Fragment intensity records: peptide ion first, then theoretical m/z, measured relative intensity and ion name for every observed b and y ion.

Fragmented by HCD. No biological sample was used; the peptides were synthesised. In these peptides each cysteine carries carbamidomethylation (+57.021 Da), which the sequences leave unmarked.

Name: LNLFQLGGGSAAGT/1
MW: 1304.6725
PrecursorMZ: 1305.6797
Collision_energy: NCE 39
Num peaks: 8
177.087 11 y2
228.134 999 b2
341.218 386 b3
488.287 39 b4
577.258 3 y8
616.345 33 b5
690.342 4 y9
729.429 6 b6

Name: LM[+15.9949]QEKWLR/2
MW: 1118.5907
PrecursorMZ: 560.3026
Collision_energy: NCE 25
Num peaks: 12
175.119 215 y1
261.127 343 b2
288.203 133 y2
389.185 77 b3
430.243 209 y6++
474.282 371 y3
503.761 707 y7++
518.228 170 b4
602.377 295 y4
731.420 231 y5
859.478 999 y6
945.486 113 b7

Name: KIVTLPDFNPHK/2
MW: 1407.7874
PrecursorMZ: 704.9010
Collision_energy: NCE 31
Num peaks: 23
147.113 104 y1
242.186 107 b2
284.172 70 y2
341.255 171 b3
381.224 312 y3
427.711 37 y7++
442.302 50 b4
484.253 17 y8++
495.267 40 y4
555.386 269 b5
584.311 25 y10++
631.848 43 b11++
640.854 28 y11++
642.336 194 y5
757.363 39 y6
767.466 38 b7
854.416 999 y7
914.535 33 b8
967.500 166 y8
1028.578 50 b9
1068.547 374 y9
1167.616 389 y10
1280.700 99 y11

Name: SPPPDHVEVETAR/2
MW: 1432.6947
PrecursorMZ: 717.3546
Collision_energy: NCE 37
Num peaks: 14
175.119 96 y1
185.092 476 b2
347.204 58 y3
470.746 78 y8++
575.315 114 y5
576.786 248 y10++
625.312 702 y11++
673.839 154 y12++
704.357 117 y6
803.426 116 y7
940.485 531 y8
1055.512 113 y9
1152.564 600 y10
1249.617 999 y11